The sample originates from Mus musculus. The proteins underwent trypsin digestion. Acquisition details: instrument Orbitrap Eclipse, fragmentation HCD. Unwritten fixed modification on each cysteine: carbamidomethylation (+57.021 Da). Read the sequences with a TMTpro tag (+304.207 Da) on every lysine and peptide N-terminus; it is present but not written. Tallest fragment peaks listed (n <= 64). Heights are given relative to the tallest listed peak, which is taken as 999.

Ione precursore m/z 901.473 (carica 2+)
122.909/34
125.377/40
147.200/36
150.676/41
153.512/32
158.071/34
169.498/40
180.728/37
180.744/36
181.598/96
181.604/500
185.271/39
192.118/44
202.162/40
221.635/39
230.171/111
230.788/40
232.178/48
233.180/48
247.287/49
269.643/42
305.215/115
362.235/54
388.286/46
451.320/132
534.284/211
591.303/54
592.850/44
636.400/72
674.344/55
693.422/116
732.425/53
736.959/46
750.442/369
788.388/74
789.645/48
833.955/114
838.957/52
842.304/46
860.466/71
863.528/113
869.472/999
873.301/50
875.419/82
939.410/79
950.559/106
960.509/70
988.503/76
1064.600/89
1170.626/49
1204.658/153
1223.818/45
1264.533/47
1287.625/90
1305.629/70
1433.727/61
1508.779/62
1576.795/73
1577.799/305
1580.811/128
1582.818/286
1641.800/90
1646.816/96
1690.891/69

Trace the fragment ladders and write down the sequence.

The precursor sits at m/z 901.473 with charge 2+, so the neutral mass is 1800.931 Da.

y ions: C-terminus first, starting mass water plus a proton (19.018):
y1 451.320: +432.302 = K(+304.21)
y3 636.400: +185.080 = a gap that could be A + N, or G + Q
y4 693.422: +57.022 = G
y5 750.442: +57.020 = G
y6 863.528: +113.086 = L/I
y7 950.559: +87.031 = S
y8 1064.600: +114.041 = N
End of the y ladder to MH+: 737.34 = an open gap

b fragments, read from the N-terminus, starting with one proton (1.007):
b1 362.235: +361.228 = G with the terminal +304.21
b3 534.284: +172.049 = a gap that could be D + G
b4 591.303: +57.019 = G
b? 939.410: +348.107 = an open gap

Given the precursor mass, the b ion at 591.303 and the y ion at 1064.600 break bonds that are 147.04 apart: M(+15.99)

Result: G{172.049}GM[Oxidation]NSLGG{185.080}K, incomplete where a mass is shown. Any L could be I.

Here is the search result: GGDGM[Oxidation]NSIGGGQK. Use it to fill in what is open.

172.049: GD, 172.048 by calculation
185.080: GQ, 185.080 by calculation
Peptide mass: 1800.929 Da (calculated).

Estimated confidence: 99%
Interpreted peaks:
y1: 451.320
y3: 636.400
y4: 693.422
y5: 750.442
y6: 863.528
y7: 950.559
y8: 1064.600
b1: 362.235
b3: 534.284
b4: 591.303
b7: 939.410
y10-CH4SO: 1204.658
b5-CH4SO: 674.344
b6-CH4SO: 788.388
b7-CH4SO: 875.419
b8-CH4SO: 988.503
b12-CH4SO: 1287.625
precursor-CH4SO^2+: 869.472
whole tag: 305.215